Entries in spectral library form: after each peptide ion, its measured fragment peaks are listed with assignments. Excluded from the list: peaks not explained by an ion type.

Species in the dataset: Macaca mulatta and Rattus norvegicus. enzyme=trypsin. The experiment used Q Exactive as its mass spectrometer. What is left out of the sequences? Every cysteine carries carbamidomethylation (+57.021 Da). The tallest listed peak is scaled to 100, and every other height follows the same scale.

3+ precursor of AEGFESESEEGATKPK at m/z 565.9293
'120.080','21' (immonium F) | '129.102','100' (y1-H2O+) | '130.086','14' (y1-NH3+)
'147.112','20' (y1+) | '173.092','50' (a2+) | '201.086','25' (b2+)
'226.154','10' (y2-H2O+) | '244.164','25' (y2+) | '601.364','17' (y6+)
'637.294','4' (y12-H2O++) | '730.403','14' (y7+) | '748.347','10' (y14++)
'859.454','5' (y8+) | '946.486','19' (y9+) | '1075.510','9' (y10+)
'1162.549','9' (y11+)
Probability: 0.99

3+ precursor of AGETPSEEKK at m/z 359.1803
'84.045','21' (immonium E-H2O) | '84.081','63' (immonium K-NH3) | '101.071','24' (a2+)
'102.055','42' (immonium E) | '129.066','30' (b2+) | '129.102','100' (y1-H2O+)
'130.086','22' (y1-NH3+) | '147.112','41' (y1+) | '258.144','19' (y4-H2O++)
'270.106','4' (int(GET-H2O)) | '275.207','22' (y2+) | '288.118','11' (int(GET))
'386.238','3' (y3-H2O+) | '400.711','10' (y7-H2O++) | '404.250','20' (y3+)
'409.716','17' (y7++) | '443.178','15' (int(PSEE)) | '493.739','3' (y9-H2O++)
'515.279','3' (y4-H2O+) | '533.291','8' (y4+) | '571.272','13' (int(PSEEK))
'620.324','30' (y5+) | '717.375','69' (y6+) | '818.419','12' (y7+)
Probability: 0.99

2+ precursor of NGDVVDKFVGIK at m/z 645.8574
'120.080','53' (immonium F) | '129.102','100' (y1-H2O+) | '130.086','30' (y1-NH3+)
'147.112','51' (y1+) | '172.070','43' (b2+) | '287.097','49' (b3+)
'317.218','21' (y3+) | '386.164','17' (b4+) | '691.446','16' (y6+)
'806.475','26' (y7+) | '905.542','38' (y8+) | '1004.610','8' (y9+)
Probability: 0.99

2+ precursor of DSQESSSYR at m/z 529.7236
'84.045','43' (immonium E-H2O) | '101.071','70' (immonium Q) | '102.055','14' (immonium E)
'112.087','15' (immonium R-NH3) | '175.071','38' (a2+) | '175.118','100' (y1+)
'185.056','22' (b2-H2O+) | '203.066','18' (b2+) | '313.113','18' (b3-H2O+)
'321.154','29' (y2-NH3+) | '338.180','8' (y2+) | '419.690','8' (y7-H2O++)
'425.214','18' (y3+) | '512.248','31' (y4+) | '599.277','99' (y5+)
'728.315','75' (y6+) | '839.350','29' (y7-NH3+) | '856.380','16' (y7+)
Probability: 0.99

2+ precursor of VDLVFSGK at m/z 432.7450
'72.081','100' (immonium V) | '84.081','27' (immonium K-NH3) | '86.097','67' (immonium L/I)
'120.081','6' (immonium F) | '129.102','23' (y1-H2O+) | '130.086','4' (y1-NH3+)
'145.061','1' (int(SG)) | '147.112','12' (y1+) | '185.165','7' (int(LV-CO))
'186.123','4' (y2-H2O+) | '187.107','20' (a2+) | '201.123','7' (int(DL-CO))
'204.133','13' (y2+) | '213.159','5' (int(LV)) | '215.102','22' (b2+)
'229.117','9' (int(DL)) | '235.107','1' (int(FS)) | '247.144','1' (int(VF))
'273.154','1' (y3-H2O+) | '291.165','27' (y3+) | '328.185','14' (b3+)
'420.225','4' (y4-H2O+) | '438.233','35' (y4+) | '537.301','16' (y5+)
'650.384','19' (y6+) | '765.408','10' (y7+)
Probability: 0.99